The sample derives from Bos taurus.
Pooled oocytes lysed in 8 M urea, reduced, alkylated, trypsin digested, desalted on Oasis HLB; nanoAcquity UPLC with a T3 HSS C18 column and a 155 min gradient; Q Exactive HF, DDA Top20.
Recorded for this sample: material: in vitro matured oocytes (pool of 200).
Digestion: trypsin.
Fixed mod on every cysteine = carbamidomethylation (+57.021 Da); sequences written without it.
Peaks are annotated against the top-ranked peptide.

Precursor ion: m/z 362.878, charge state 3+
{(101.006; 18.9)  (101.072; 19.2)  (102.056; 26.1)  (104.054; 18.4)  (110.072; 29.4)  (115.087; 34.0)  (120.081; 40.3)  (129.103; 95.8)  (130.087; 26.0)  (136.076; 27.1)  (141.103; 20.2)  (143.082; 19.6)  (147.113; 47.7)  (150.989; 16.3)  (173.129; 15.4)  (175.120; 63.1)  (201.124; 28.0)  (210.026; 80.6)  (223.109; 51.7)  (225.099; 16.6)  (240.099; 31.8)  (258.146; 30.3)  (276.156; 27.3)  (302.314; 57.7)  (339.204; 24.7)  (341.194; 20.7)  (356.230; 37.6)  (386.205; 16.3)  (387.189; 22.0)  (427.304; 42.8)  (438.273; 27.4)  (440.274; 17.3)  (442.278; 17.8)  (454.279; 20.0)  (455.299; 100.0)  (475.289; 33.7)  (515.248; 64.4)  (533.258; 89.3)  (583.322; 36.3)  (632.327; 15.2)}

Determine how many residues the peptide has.
Number of residues: 9.

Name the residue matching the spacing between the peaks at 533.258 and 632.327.
A gap of 99.069 fits valine (V), residue mass 99.068.

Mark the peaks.
Q immonium at 101.072, E immonium at 102.056, y1-H2O at 129.103, y1-NH3 at 130.087, y1 at 147.113, y2-H2O at 258.146, y2 at 276.156, b3-NH3 at 339.204, b3 at 356.230, y3-H2O at 386.205, y3-NH3 at 387.189, a4 at 427.304, b4-NH3 at 438.273, b4 at 455.299, y4-H2O at 515.248, y4 at 533.258, y5 at 632.327

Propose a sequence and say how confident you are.
KLNVVEQEK (confident, 99%)

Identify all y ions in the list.
y1, y2, y4 and y5.

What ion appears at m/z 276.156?
m/z 276.156 is assigned as y2, that is, the last 2 residues (EK), charge 1+.

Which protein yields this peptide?
Alpha-enolase (ENO1, Q9XSJ4), residues 81 to 89.